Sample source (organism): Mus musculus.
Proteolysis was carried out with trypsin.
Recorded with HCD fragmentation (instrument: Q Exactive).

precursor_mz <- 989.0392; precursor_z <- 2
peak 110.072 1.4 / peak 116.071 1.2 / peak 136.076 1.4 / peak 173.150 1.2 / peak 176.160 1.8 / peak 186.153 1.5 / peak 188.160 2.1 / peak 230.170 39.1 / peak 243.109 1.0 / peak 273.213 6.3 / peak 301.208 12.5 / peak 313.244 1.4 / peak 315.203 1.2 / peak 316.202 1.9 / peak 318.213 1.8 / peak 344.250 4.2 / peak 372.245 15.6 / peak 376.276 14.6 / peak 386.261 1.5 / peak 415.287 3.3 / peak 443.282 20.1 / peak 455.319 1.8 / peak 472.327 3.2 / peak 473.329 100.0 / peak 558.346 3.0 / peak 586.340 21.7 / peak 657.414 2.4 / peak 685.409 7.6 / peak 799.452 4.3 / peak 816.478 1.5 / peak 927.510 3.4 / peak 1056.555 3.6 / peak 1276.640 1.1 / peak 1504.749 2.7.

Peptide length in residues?
Length: 14 residues.

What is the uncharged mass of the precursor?
1976.064 Da [(m/z − 1.00728) × 2].

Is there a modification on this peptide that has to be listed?
Yes. Present: a TMT 6/10/11-plex tag on the N-terminus, methylation on E4 and a TMT 6/10/11-plex tag on K14.

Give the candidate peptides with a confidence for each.
  [+229.1629]-AAAE[+14.0157]VNQEYGLDPK[+229.1629] (0.90)

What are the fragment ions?
136.076 immonium Y; 230.170 cleaved tag; 243.109 int NQ; 273.213 a1; 301.208 b1; 344.250 a2; 372.245 b2; 376.276 y1; 415.287 a3; 443.282 b3; 455.319 y2-H2O; 473.329 y2; 558.346 a4; 586.340 b4; 657.414 a5; 685.409 b5; 799.452 b6; 927.510 b7; 1056.555 b8; 1276.640 b10; 1504.749 b12

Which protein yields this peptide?
Fumarate hydratase, mitochondrial (Fh, P97807), residues 99 to 112.

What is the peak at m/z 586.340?
The peak at m/z 586.340 is b4: the first 4 residues (AAAE), charge 1+.

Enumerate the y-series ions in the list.
y1 and y2.

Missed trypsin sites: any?
The peptide contains none.